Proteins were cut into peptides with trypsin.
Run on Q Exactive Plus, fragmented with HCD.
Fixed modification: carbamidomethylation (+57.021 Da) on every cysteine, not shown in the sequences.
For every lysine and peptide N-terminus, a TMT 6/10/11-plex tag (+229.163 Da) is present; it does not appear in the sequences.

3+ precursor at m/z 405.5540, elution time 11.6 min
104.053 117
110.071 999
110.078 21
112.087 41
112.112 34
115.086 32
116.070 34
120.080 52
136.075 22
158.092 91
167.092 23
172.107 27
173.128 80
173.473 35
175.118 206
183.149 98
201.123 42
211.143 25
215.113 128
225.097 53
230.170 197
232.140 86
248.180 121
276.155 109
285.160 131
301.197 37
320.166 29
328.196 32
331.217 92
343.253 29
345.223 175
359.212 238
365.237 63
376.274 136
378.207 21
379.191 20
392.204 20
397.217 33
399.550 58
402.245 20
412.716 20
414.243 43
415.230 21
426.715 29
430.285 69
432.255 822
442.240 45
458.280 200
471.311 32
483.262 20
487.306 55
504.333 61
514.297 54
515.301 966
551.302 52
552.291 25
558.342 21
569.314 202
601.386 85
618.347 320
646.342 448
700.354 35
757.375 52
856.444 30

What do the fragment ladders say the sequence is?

For precursor m/z 405.5540 and charge 3+: neutral mass 1213.640 Da.

y ladder (C-terminus first), start = water + proton (19.018):
y1 175.118: +156.100 = R
y2 232.140: +57.022 = G
y3 345.223: +113.083 = L/I
y4 432.255: +87.032 = S
y5 569.314: +137.059 = H
y6 700.354: +131.040 = M
y7 757.375: +57.021 = G
y8 856.444: +99.069 = V
What is left from the last y ion to MH+: 358.20 = E with the terminal +229.16

b series, read from the N-terminus, starting from a proton (1.007):
b1 359.212: +358.205 = E with the terminal +229.16
b2 458.280: +99.068 = V
b3 515.301: +57.021 = G
b4 646.342: +131.041 = M

EVGMHSLGR is the matched peptide, and its calculated mass is 1213.644 Da. The steps do not tell L from I, so the letters chosen there are not shown by the ladders.

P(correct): 0.99
Fragment annotation: 104.05 is imm M; 110.07 is imm H; 112.09 is imm R-NH3; 158.09 is y1-NH3; 173.13 is int(SL-CO); 175.12 is y1; 201.12 is int(SL); 215.11 is y2-NH3; 225.10 is int(HS); 230.17 is whole tag; 232.14 is y2; 276.16 is y5-H2O++; 285.16 is y5++; 328.20 is y3-NH3; 331.22 is a1; 345.22 is y3; 359.21 is b1; 379.19 is y7++; 392.20 is b5++; 399.55 is precursor-H2O+++; 414.24 is y4-H2O; 415.23 is y4-NH3; 426.72 is b6-H2O++; 430.29 is a2; 432.26 is y4; 458.28 is b2; 487.31 is a3; 515.30 is b3; 551.30 is y5-H2O; 552.29 is y5-NH3; 569.31 is y5; 618.35 is a4; 646.34 is b4; 700.35 is y6; 757.38 is y7; 856.44 is y8